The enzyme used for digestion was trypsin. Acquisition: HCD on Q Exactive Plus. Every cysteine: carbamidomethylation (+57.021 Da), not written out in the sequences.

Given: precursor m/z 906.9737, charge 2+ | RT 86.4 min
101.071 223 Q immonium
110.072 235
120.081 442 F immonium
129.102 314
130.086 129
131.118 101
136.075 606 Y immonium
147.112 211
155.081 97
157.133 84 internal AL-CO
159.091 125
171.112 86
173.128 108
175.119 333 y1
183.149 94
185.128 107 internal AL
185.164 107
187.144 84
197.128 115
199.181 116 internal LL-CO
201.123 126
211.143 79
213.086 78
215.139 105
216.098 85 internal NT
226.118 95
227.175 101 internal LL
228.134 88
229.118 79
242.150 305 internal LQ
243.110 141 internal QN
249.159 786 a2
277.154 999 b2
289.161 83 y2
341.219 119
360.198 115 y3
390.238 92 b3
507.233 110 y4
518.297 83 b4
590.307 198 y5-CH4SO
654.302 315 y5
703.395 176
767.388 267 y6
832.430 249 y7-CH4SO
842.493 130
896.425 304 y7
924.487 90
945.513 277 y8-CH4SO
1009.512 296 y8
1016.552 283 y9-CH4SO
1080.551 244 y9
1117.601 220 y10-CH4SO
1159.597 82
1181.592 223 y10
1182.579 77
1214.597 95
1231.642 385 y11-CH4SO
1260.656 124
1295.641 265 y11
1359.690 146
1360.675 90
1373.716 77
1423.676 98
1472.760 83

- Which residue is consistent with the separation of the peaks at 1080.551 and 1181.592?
  The step is 101.041; threonine (T) has residue mass 101.048 and matches it.

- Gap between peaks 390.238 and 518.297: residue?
  The observed gap, 128.059, agrees with the residue mass of glutamine (Q), 128.059.

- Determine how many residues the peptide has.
  15 amino acid residues.

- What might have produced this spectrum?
  1) YLLQNTALEIFM[Oxidation]ANR (secure)

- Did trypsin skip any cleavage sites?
  The peptide contains none.

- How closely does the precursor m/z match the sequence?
  Using the theoretical m/z of 906.9693, one obtains an error of +4.9 ppm.

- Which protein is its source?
  Lipopolysaccharide-responsive and beige-like anchor protein (LRBA, P50851), residues 2146 to 2160.

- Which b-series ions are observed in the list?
  b2, b3 and b4.